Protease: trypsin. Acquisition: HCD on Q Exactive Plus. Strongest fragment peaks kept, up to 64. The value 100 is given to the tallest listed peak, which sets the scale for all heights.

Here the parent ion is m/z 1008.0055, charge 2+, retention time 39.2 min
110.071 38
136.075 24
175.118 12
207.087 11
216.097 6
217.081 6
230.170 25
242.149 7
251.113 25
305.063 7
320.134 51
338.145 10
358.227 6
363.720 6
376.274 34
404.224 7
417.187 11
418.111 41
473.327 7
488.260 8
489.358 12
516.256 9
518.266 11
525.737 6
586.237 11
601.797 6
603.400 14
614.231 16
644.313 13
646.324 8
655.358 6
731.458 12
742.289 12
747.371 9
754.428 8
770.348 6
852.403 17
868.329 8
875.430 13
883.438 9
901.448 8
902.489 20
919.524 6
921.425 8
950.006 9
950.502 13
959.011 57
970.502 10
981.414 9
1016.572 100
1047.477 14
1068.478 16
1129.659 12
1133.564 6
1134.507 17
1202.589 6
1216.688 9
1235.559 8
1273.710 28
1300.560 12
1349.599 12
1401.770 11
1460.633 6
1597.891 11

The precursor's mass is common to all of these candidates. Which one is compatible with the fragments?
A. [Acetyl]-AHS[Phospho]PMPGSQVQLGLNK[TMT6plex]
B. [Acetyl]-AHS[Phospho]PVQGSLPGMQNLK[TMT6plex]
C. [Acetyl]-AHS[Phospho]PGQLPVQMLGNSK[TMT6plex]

Choice B, [Acetyl]-AHS[Phospho]PVQGSLPGMQNLK[TMT6plex]. Matched b and y ions stand at 5 for A, 15 for B and 4 for C.

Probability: 99%
Peak labels: H immonium = 110.071, tag ion = 230.170, b2 = 251.113, int(HS[Phospho]) = 305.063, b3-H3PO4 = 320.134, y1 = 376.274, b4-H3PO4 = 417.187, b3 = 418.111, y2 = 489.358, b5-H3PO4 = 516.256, a5 = 586.237, y3 = 603.400, b5 = 614.231, b6-H3PO4 = 644.313, y4 = 731.458, b6 = 742.289, b8-H2O = 868.329, b9-H3PO4 = 901.448, y6-NH3 = 902.489, y6 = 919.524, prec-H3PO4++ = 959.011, b9-H2O = 981.414, y7 = 1016.572, y8 = 1129.659, y9 = 1216.688, y10 = 1273.710, y11 = 1401.770, y13 = 1597.891